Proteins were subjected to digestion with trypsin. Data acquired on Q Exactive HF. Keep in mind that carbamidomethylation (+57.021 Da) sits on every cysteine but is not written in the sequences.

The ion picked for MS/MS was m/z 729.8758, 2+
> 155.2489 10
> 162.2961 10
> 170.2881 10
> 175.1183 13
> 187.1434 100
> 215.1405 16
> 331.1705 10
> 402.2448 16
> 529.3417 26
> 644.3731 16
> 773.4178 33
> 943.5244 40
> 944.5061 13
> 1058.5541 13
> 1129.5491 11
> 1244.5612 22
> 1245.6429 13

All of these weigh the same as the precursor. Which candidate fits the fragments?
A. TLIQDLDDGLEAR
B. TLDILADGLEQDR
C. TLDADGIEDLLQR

Answer: C, TLDADGIEDLLQR. Per candidate, the matched b and y ions number 2 for A, 2 for B and 7 for C.

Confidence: high, 99%
Identified fragments:
- 187.1434: a2
- 943.5244: y8
- 773.4178: y6
- 529.3417: y4
- 215.1405: b2
- 644.3731: y5
- 175.1183: y1
- 1058.5541: y9